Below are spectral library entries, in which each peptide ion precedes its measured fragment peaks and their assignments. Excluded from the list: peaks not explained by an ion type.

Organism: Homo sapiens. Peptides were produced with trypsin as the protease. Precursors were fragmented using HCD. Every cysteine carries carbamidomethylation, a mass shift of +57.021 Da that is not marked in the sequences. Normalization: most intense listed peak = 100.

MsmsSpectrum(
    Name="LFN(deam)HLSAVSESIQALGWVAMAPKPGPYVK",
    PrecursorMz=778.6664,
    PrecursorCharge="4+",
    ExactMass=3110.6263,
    peaks=[(233.167,22,"a2"),(242.150,28,"IQ internal"),(584.784,36,"b11-H2O++"),(593.795,25,"b11++"),(626.332,14,"b5"),(629.357,17,"y12++"),(660.373,58,"y6"),(741.370,14,"b14-NH3++"),(750.905,94,"y14++"),(766.393,14,"b7-H2O"),(784.398,31,"b7"),(807.449,67,"y15++"),(842.968,74,"y16++"),(883.467,43,"b8"),(885.524,98,"y8"),(898.483,62,"y17-NH3++"),(906.996,49,"y17++"),(952.481,17,"b9-H2O"),(956.571,54,"y9"),(1087.588,51,"y10"),(1099.556,13,"b10"),(1158.640,100,"y11"),(1168.563,76,"b11-H2O"),(1186.573,48,"b11"),(1257.701,45,"y12"),(1281.648,24,"b12-H2O"),(1500.831,14,"y14")]
)
Assignment confidence: secure

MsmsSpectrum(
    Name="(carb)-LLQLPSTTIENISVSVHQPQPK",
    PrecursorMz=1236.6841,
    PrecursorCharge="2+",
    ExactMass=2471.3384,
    peaks=[(157.097,17,"b1"),(242.150,38,"LQ internal"),(244.165,17,"y2"),(270.181,50,"b2"),(355.235,32,"LQL internal"),(398.240,63,"b3"),(469.276,22,"y4"),(511.324,26,"b4"),(580.311,6,"y5-NH3"),(734.399,20,"y6"),(920.493,19,"y8"),(973.010,5,"y18-NH3++"),(981.521,41,"y18++"),(1038.070,20,"y19++"),(1106.595,32,"y10"),(1158.628,11,"y21++"),(1219.680,14,"y11"),(1333.720,13,"y12"),(1462.770,19,"y13"),(1575.843,6,"y14"),(1676.901,13,"y15"),(1945.015,6,"y18-NH3"),(1962.045,100,"y18")]
)
Assignment confidence: probable

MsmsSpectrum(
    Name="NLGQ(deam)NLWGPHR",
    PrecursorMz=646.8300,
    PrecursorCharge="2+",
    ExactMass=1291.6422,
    peaks=[(175.119,18,"y1"),(200.139,74,"a2"),(211.107,3,"b2-NH3"),(228.134,29,"b2"),(268.128,3,"b3-NH3"),(285.155,7,"b3"),(301.114,3,"GQ(deam)N internal"),(409.228,16,"y3"),(414.194,7,"b4"),(466.251,51,"y4"),(511.214,2,"b5-NH3"),(524.755,2,"y9-NH3++"),(533.263,10,"y9++"),(589.805,6,"y10++"),(638.318,8,"p-NH3++"),(638.816,10,"p-NH3++ iso1"),(641.328,3,"b6"),(652.330,53,"y5"),(765.415,17,"y6"),(810.383,2,"b7-NH3"),(879.458,31,"y7"),(1008.498,14,"y8"),(1048.495,9,"y9-NH3"),(1065.521,100,"y9")]
)
Assignment confidence: secure

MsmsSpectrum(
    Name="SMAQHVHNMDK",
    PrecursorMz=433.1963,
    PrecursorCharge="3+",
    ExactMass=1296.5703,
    peaks=[(101.071,9,"Q immonium"),(101.108,7,"K immonium"),(104.053,14,"M immonium"),(110.072,74,"H immonium"),(129.102,76,"y1-H2O"),(130.086,43,"y1-NH3"),(147.113,80,"y1"),(191.085,100,"a2"),(219.080,25,"b2"),(262.140,19,"y2"),(337.163,28,"AQH internal"),(393.180,9,"y3"),(436.227,9,"AQHV internal"),(440.708,42,"y7++"),(495.732,12,"y8-H2O++"),(496.228,22,"y8-NH3++"),(507.220,14,"y4"),(540.256,53,"y9++"),(605.773,8,"y10++"),(644.282,30,"y5"),(743.348,24,"y6"),(880.402,23,"y7")]
)
Assignment confidence: secure